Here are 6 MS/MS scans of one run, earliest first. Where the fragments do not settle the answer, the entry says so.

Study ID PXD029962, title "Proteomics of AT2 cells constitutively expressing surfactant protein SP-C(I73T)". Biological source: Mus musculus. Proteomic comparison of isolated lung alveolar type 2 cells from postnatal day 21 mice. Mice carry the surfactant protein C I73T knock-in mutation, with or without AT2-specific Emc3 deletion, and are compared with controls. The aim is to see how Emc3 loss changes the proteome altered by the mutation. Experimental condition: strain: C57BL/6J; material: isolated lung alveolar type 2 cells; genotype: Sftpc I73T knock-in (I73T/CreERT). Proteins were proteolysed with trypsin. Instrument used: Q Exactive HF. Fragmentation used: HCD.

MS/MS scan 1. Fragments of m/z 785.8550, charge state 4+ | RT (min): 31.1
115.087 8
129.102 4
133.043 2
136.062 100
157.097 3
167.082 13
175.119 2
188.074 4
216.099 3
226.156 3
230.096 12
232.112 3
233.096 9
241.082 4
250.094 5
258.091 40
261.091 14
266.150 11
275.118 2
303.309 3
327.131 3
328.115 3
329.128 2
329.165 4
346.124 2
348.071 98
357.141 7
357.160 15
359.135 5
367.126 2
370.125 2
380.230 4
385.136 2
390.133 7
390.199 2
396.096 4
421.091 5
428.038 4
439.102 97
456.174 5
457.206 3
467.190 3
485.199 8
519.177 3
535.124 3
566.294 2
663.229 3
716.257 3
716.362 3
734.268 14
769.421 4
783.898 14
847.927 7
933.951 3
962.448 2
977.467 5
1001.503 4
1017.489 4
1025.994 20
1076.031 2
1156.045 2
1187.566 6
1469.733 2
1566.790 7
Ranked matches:
1) MEEESGAPC(cam)VPSGN(deam)GAPGPKGEERPTQNEK [95%]
Molecular formula: C127H202N38O51S2 | Monoisotopic mass: 3139.3823 Da | Precursor mass error: +2.7 ppm | Intensity explained: 28% | Stretches of unproven order: M1-E2, S5-G6, P8-V10, G13-N14, G15-A16, G18-K20, G21-E22, E23-R24, P25-Q27, N28-K30
Annotated peaks: 129.102 [y1-H2O], 133.043 [imm(C(cam))], 216.099 [int. SGA], 233.096 [a2], 261.091 [b2], 328.115 [int. EES-H2O], 329.128 [int. APC(cam)], 346.124 [int. EES], 357.141 [int. PSGN(deam)], 357.160 [int. PC(cam)V], 380.230 [int. PGPK], 390.133 [b3], 390.199 [y3], 485.199 [int. PSGN(deam)GA], 519.177 [b4], 566.294 [int. PGPKGE], 663.229 [b6], 716.257 [b7-H2O], 716.362 [y6], 734.268 [b7], 783.898 [y14++], 847.927 [y16++], 933.951 [y18++], 977.467 [y19++], 1001.503 [y8], 1017.489 [y20-NH3++], 1025.994 [y20++], 1187.566 [y10], 1469.733 [y13], 1566.790 [y14]

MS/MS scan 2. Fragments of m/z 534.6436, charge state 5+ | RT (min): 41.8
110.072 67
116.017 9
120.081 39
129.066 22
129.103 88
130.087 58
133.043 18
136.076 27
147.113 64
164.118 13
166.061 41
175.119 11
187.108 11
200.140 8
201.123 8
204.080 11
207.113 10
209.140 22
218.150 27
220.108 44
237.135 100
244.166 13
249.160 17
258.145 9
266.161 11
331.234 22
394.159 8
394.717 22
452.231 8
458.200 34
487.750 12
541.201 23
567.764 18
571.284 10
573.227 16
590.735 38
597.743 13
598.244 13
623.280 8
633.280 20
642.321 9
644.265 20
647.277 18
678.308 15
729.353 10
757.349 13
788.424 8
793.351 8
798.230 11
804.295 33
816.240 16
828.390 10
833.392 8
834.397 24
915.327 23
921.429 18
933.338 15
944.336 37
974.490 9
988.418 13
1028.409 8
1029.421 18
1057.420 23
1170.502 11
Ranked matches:
1) VHK(cam)EC(cam)C(cam)HGDLLEC(cam)ADDRADLAK [20%]
2) VHKEC(cam)C(cam)H(cam)GDLLEC(cam)ADDRADLAK [15%]
Too few site-determining ions to place the modification firmly.
Annotated peaks for the leading candidate: 110.072 [imm(H)], 129.103 [y1-H2O], 130.087 [y1-NH3], 133.043 [imm(C(cam))], 147.113 [y1], 200.140 [y2-H2O], 201.123 [y2-NH3], 209.140 [a2], 218.150 [y2], 237.135 [b2], 331.234 [y3], 394.159 [b9+++], 394.717 [y7++], 452.231 [y8++], 458.200 [int. ADDR], 487.750 [y9++], 567.764 [y10++], 590.735 [b9++], 623.280 [y11-H2O++], 647.277 [b10++], 788.424 [y7], 974.490 [y9]

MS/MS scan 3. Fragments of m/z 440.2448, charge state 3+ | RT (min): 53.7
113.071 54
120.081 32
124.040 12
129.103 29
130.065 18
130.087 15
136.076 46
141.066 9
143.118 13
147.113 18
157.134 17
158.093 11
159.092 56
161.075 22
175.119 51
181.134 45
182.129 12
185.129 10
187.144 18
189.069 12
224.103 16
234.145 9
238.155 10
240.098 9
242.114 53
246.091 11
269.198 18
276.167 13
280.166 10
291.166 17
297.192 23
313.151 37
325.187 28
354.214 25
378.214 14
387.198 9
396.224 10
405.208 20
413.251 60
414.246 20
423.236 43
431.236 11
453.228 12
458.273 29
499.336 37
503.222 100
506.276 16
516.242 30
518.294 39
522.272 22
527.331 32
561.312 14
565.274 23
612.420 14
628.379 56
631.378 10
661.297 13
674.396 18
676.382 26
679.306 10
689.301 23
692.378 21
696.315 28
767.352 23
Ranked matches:
1) RISGLIYE(-h2o)ETR [85%]
2) RISGLIYEE(-h2o)TR [5%]
Too few site-determining ions to place the modification firmly.
Molecular formula: C58H95N17O18 | Monoisotopic mass: 1317.7041 Da | Precursor mass error: +6.4 ppm | Intensity explained: 19% | Stretches of unproven order: R1-G4
Annotated peaks for the leading candidate: 136.076 [imm(Y)], 158.093 [y1-NH3], 175.119 [y1], 276.167 [y2], 387.198 [y3-H2O], 405.208 [y3], 414.246 [b4], 499.336 [a5], 516.242 [y4], 527.331 [b5], 661.297 [y5-H2O], 679.306 [y5]

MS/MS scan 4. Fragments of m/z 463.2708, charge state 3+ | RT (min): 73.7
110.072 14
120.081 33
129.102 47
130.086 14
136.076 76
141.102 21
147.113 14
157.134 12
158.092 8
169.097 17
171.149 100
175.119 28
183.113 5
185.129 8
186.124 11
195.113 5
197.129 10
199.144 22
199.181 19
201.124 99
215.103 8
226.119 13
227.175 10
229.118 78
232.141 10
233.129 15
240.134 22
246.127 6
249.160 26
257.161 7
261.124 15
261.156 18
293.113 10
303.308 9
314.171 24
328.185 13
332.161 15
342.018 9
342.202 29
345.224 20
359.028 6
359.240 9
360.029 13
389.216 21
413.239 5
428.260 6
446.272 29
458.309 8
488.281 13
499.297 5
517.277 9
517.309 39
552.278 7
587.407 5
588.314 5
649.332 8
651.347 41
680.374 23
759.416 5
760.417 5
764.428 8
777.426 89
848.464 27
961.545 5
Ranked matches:
1) VVDLLAPYAK(cam)GGK [75%]
Annotated peaks: 129.102 [y1-H2O], 130.086 [y1-NH3], 136.076 [imm(Y)], 147.113 [y1], 171.149 [a2], 186.124 [y2-H2O], 199.144 [b2], 261.156 [y3], 314.171 [b3], 328.185 [int. VDL], 332.161 [int. APY], 342.202 [int. DLL], 389.216 [y7++], 413.239 [int. DLLA], 428.260 [y4-H2O], 446.272 [y4], 517.277 [int. PYAK(cam)], 517.309 [y5], 680.374 [y6], 777.426 [y7], 848.464 [y8], 961.545 [y9]

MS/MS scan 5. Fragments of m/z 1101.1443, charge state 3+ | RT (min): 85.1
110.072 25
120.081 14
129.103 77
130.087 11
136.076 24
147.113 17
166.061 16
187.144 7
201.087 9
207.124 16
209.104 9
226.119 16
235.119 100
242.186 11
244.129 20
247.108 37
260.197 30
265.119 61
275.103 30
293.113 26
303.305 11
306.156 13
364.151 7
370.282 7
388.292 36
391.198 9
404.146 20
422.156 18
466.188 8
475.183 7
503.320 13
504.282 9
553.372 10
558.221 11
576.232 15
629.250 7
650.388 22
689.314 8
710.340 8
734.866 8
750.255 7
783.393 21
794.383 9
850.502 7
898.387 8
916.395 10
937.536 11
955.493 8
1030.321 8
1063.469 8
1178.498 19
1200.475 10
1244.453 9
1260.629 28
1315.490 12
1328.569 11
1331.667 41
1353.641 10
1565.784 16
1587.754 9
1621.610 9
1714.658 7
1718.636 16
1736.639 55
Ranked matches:
1) EYEATLEEC(cam)C(cam)AKDDPHAC(cam)YSTVFDKLK and a sodium ion in place of a proton (+21.982 Da), position not fixed by the fragments [90%]
Annotated peaks: 110.072 [imm(H)], 120.081 [imm(F)], 129.103 [y1-H2O], 130.087 [y1-NH3], 136.076 [imm(Y)], 147.113 [y1], 201.087 [int. EA], 207.124 [int. PH-CO], 209.104 [int. HA], 235.119 [int. PH], 242.186 [y2-H2O], 244.129 [int. KD], 260.197 [y2], 265.119 [a2], 275.103 [b2-H2O], 293.113 [b2], 306.156 [int. PHA], 364.151 [int. YEA], 370.282 [y3-H2O], 388.292 [y3], 391.198 [int. FDK], 404.146 [b3-H2O], 422.156 [b3], 466.188 [int. PHAC(cam)], 475.183 [b4-H2O], 503.320 [y4], 504.282 [int. FDKL], 576.232 [b5-H2O], 629.250 [int. PHAC(cam)Y], 650.388 [y5], 689.314 [b6-H2O], 734.866 [y12++], 783.393 [y13++], 850.502 [y7], 937.536 [y8], 1260.629 [y10], 1331.667 [y11], 1565.784 [y13], 1621.610 [b13], 1718.636 [b14-H2O], 1736.639 [b14]

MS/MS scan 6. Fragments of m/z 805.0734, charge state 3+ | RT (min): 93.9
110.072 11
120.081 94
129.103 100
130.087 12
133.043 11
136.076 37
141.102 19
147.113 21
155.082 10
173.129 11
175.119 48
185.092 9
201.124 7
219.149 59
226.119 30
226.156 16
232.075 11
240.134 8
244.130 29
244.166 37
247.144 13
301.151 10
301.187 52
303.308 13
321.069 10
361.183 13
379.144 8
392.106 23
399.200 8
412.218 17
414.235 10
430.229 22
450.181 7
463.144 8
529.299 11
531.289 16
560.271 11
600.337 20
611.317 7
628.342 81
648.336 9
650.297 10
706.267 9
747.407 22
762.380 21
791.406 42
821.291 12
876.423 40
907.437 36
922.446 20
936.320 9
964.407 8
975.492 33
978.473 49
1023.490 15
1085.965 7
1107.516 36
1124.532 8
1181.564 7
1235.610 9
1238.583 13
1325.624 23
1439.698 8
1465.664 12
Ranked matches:
1) (cam)-KDLYANNVLSGGTTMYPGIADR [30%]
2) K(cam)DLYANNVLSGGTTMYPGIADR [5%]
Too few site-determining ions to place the modification firmly.
Annotated peaks for the leading candidate: 136.076 [imm(Y)], 175.119 [y1], 301.151 [b2], 361.183 [y3], 399.200 [int. ANNV], 414.235 [b3], 531.289 [y5], 560.271 [b4-NH3], 611.317 [y6-NH3], 628.342 [y6], 648.336 [b5], 762.380 [b6], 791.406 [y7], 876.423 [b7], 922.446 [y8], 975.492 [b8], 1023.490 [y9], 1107.516 [y10-NH3], 1124.532 [y10], 1181.564 [y11], 1238.583 [y12], 1325.624 [y13]